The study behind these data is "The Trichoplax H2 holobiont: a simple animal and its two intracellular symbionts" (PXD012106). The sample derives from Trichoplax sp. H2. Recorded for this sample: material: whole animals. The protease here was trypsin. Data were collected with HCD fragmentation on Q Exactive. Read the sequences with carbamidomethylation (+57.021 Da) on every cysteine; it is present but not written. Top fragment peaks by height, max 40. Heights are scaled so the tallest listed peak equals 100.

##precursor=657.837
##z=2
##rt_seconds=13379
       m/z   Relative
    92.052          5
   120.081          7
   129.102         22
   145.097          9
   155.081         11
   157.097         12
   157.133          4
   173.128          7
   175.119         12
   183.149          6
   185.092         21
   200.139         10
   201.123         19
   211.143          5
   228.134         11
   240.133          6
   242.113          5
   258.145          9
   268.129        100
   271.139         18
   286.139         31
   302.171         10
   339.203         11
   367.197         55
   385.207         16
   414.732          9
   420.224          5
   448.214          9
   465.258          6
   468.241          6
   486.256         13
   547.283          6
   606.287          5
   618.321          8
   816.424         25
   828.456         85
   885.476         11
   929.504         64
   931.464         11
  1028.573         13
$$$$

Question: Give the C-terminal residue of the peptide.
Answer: It is lysine (K).

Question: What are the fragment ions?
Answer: 420.224 is y3+, 606.287 is y5+, 816.424 is y7+, 157.097 is b2+, 271.139 is b3+, 367.197 is b4-NH3+, 129.102 is a2+

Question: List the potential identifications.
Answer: GVNLDPIGEWSK [secure]

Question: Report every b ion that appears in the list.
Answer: b2 and b3.

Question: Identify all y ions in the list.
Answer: y3, y5 and y7.

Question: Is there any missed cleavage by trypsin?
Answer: None were missed.

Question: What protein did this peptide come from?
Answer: SAM-dependent MTase RsmB/NOP-type domain-containing protein (TRIADDRAFT_26585, B3RZP1, Trichoplax adhaerens), residues 109 to 120.